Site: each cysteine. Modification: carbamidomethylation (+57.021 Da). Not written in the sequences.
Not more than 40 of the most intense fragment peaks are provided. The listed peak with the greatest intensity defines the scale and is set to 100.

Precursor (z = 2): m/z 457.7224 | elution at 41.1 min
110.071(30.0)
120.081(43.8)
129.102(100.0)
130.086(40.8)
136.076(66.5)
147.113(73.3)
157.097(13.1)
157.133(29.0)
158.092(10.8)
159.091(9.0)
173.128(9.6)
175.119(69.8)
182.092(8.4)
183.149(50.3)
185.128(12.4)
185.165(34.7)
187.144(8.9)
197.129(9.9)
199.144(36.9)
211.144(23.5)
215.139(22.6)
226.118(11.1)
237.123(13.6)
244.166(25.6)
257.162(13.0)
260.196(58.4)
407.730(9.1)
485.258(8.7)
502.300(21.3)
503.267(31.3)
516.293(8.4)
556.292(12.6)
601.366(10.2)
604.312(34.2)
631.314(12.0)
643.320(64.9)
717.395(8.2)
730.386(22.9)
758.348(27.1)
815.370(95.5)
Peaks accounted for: 175.119: y1 +R | 485.258: y3 +YF | 556.292: y4 +A | 643.320: y5 +S | 758.348: y6 +D | 815.370: y7 +G | 157.097: b2 +VG | 158.092: y1-NH3 | 129.102: a2 | 120.081: immonium F | 136.076: immonium Y
Sequence: VGDSAYFR
How sure: 0.99
Also possible: none in contention
Modifications: none; Theoretical neutral mass: 913.4294 Da; Protein's organism: Solanum lycopersicum; Neutral mass: 913.430 Da; Order taken from the database: Y6-F7

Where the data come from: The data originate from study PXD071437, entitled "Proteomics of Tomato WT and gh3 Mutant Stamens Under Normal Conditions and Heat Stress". Species of origin: Solanum lycopersicum. Experimental condition: strain: Micro-Tom; material: stamens from 10 mm floral buds. Peptides were produced with trypsin as the protease. Instrument of acquisition: Q Exactive.